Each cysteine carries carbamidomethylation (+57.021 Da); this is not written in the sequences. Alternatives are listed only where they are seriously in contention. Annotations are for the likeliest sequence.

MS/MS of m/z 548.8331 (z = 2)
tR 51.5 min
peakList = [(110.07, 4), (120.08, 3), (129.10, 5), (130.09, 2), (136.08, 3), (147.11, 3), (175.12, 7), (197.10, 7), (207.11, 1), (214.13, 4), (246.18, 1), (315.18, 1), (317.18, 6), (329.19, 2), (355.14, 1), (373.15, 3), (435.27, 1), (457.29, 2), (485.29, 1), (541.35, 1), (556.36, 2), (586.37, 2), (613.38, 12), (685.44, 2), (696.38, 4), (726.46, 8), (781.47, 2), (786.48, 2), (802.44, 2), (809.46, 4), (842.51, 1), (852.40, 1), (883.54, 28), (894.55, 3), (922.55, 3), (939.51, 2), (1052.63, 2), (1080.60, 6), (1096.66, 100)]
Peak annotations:
175.12 → y(1)
586.37 → y(5)
685.44 → y(6)
786.48 → y(7)
883.54 → y(8)
214.13 → b(2)
696.38 → b(7)
809.46 → b(8)
922.55 → b(9)
197.10 → b(2)-NH3
781.47 → a(8)
894.55 → a(9)
1096.66 → parent
Sequence: GRPTVANLLR
Estimated probability: 99%
Other contenders: none found
Modified residues: none
Calculated mass: 1095.6513 Da
Bond coverage: 7 of 9
Measured neutral mass: 1095.652 Da
Order not shown by the fragments: G1-R2, A6-N7

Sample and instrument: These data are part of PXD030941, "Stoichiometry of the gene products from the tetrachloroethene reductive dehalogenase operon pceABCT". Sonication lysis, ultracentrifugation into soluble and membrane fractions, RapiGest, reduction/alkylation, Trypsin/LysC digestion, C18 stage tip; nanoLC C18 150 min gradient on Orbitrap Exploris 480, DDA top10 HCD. Enzymatic digestion was performed using trypsin. Recorded on Orbitrap Exploris 480.